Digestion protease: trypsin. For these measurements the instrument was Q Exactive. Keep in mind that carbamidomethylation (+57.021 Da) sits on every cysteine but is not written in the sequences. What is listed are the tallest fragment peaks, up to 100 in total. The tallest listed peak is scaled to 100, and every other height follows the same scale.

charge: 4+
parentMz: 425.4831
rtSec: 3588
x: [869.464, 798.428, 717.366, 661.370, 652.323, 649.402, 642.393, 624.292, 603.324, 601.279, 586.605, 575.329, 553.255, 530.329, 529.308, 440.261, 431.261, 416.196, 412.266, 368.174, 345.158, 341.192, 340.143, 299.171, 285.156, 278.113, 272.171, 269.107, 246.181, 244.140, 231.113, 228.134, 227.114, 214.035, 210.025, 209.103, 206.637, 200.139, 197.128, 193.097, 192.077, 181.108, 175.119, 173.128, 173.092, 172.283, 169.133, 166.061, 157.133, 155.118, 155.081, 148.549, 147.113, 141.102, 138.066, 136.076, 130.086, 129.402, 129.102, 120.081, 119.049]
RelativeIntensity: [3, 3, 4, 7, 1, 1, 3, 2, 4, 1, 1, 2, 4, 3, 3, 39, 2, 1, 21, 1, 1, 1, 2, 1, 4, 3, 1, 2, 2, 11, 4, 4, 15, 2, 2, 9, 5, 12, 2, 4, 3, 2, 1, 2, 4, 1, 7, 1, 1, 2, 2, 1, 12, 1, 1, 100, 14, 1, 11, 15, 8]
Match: SRPVYNIAHMVNAVK
How sure: 0.99
Runners-up: none
Molecular formula: C75H123N23O20S
Calculated monoisotopic mass: 1697.9035 Da
Precursor error: -0.1 ppm
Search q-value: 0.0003
Observed mass: 1697.903 Da
Specificity: one end was not made by the enzyme
Order not fixed by the main ion series: S1-R2, N12-A13
Marked peaks:
y1-H2O 129.102
y1-NH3 130.086
Y immonium 136.076
y1 147.113
internal-PV-CO 169.133
internal-AH-CO 181.108
internal-PV 197.128
internal-NI-CO 200.139
internal-AH 209.103
b2-NH3 227.114
internal-NI 228.134
b2 244.140
y2 246.181
internal-HM 269.107
internal-YN 278.113
internal-VNA 285.156
internal-NIA 299.171
internal-AHM 340.143
b3 341.192
internal-MVN 345.158
internal-HMV 368.174
a4 412.266
internal-MVNA 416.196
y4 431.261
b4 440.261
y5 530.329
a5 575.329
b5 603.324
y6 661.370
b6 717.366
y7 798.428
y8 869.464